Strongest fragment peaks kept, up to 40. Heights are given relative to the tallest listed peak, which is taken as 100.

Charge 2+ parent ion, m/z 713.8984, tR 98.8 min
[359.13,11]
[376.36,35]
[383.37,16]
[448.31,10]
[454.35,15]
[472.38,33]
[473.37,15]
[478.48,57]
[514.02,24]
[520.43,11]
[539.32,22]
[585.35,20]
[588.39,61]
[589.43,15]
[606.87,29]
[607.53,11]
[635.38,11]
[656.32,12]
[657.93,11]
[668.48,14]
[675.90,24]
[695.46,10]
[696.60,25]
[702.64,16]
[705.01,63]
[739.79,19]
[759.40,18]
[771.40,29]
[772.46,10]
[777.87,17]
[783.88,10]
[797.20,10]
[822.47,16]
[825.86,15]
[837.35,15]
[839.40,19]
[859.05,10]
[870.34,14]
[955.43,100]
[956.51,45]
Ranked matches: {"ITWAPVGNPDK(+229.16)": "99%"}
Chemical formula: C63[13C]4H104N15[15N]O18 | Calculated mass: 1425.7819 Da | Mass error: +0.2 ppm | Explained intensity: 63% | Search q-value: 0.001 | Organism: Mus musculus | Measured neutral mass: 1425.782 Da
Annotation: 955.43: y7; 705.01: prec-H2O²⁺; 588.39: y3; 478.48: y7²⁺; 956.51: y7 M+1; 376.36: y1; 472.38: b4; 606.87: y9²⁺; 514.02: y8²⁺; 839.40: b8; 759.40: y5; 702.64: y4; 383.37: b3-H2O; 822.47: b8-NH3; 589.43: y3 M+1; 454.35: b4-H2O; 668.48: b6

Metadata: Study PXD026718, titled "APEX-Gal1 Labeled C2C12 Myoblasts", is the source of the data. Source organism: Mus musculus. The study looks for cell-surface interaction partners of the glycan binding protein galectin-1 in mouse myoblasts, since these interactions influence myogenic differentiation. A proximity labeling (APEX) galectin-1 construct biotinylated nearby proteins, which were enriched on streptavidin and quantified by TMT-multiplexed LC-MS/MS. Sample conditions: strain: C2C12; material: myoblast cells; treatment: APEX-galectin-1 proximity labeling; extract: streptavidin enrichment of biotinylated proteins. The peptides come from proteins digested with trypsin. For these measurements the instrument was Orbitrap Fusion and fragmentation was done by CID. The fragment scans are low resolution (about ±0.5 m/z).